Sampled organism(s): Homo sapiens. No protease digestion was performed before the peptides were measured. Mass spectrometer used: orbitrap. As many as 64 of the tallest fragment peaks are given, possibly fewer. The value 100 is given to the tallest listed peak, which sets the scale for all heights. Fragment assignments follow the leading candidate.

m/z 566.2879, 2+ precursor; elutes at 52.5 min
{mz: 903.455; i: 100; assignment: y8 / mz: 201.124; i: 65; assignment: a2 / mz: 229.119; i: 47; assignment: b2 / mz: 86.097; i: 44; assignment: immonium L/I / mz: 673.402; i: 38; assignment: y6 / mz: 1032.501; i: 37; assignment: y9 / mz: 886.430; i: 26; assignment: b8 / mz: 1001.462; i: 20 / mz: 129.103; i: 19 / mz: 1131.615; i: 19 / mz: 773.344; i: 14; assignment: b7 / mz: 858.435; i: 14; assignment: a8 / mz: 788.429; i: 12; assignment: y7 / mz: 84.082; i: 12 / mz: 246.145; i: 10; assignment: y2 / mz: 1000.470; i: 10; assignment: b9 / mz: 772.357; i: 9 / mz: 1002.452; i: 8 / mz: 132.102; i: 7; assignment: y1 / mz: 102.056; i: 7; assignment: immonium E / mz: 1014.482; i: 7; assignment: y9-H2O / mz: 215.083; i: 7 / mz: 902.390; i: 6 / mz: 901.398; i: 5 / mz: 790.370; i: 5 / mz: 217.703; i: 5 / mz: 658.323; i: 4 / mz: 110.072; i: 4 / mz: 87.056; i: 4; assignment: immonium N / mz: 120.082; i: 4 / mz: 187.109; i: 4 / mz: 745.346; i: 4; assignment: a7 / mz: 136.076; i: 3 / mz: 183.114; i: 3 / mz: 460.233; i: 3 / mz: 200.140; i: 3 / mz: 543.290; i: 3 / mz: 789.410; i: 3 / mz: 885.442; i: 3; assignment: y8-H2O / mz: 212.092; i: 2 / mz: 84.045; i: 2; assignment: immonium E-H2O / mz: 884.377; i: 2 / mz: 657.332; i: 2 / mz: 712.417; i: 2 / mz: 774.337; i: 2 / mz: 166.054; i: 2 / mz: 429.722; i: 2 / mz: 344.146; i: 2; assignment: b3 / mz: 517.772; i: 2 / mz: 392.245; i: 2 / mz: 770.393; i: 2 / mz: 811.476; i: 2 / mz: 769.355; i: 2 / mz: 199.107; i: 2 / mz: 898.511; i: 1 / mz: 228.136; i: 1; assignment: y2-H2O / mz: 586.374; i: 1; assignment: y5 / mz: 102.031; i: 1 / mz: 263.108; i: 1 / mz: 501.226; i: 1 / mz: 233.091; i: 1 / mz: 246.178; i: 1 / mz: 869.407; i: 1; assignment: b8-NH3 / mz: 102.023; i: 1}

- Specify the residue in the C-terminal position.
  L/I = leucine or isoleucine.

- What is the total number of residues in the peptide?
  The peptide has 10 residues.

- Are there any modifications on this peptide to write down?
  Modifications to report: none.

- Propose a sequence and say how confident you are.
  VEDDSRALNI (prob. 99%)

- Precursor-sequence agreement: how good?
  Since the calculated m/z is 566.2857, the error works out to +4.0 ppm.